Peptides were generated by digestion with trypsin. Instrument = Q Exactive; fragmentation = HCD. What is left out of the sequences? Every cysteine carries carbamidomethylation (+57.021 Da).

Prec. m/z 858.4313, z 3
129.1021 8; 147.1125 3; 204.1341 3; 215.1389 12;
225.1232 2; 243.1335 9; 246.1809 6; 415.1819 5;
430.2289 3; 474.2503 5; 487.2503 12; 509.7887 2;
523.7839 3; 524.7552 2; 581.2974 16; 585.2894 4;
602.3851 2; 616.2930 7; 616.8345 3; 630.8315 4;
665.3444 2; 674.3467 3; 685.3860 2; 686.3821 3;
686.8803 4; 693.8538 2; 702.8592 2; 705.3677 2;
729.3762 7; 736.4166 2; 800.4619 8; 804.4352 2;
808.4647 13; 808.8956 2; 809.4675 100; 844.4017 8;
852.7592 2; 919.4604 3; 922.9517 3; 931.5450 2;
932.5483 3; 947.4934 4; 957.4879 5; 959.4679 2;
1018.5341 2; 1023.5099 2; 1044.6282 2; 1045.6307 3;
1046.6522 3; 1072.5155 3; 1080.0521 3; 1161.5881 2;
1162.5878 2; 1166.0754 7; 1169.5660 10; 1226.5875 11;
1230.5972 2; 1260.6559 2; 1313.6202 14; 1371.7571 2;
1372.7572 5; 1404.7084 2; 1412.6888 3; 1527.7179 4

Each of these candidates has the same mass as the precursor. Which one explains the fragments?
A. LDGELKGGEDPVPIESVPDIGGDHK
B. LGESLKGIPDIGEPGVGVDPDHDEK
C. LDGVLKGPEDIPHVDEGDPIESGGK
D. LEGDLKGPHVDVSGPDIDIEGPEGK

D
The matched b and y ions number 6 for A, 4 for B, 3 for C and 34 for D.

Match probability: 99%
Fragment ions:
* 129.10 = y1-H2O
* 147.11 = y1
* 204.13 = y2
* 215.14 = a2
* 225.12 = b2-H2O
* 243.13 = b2
* 415.18 = b4
* 430.23 = y4
* 474.25 = b9²⁺
* 487.25 = y5
* 523.78 = b10²⁺
* 581.30 = b11²⁺
* 585.29 = y11²⁺
* 616.29 = y6
* 630.83 = b12²⁺
* 665.34 = b13-H2O²⁺
* 674.35 = b13²⁺
* 693.85 = b14-H2O²⁺
* 702.86 = b14²⁺
* 729.38 = y7
* 808.90 = b16²⁺
* 844.40 = y8
* 852.76 = precursor-NH3³⁺
* 922.95 = b18²⁺
* 947.49 = b9
* 957.49 = y9
* 959.47 = y19²⁺
* 1023.51 = y20²⁺
* 1072.52 = y10
* 1080.05 = y21²⁺
* 1161.59 = b11
* 1162.59 = b11 M+1
* 1166.08 = y23²⁺
* 1169.57 = y11
* 1226.59 = y12
* 1230.60 = y24²⁺
* 1260.66 = b12
* 1313.62 = y13
* 1404.71 = b14
* 1412.69 = y14
* 1527.72 = y15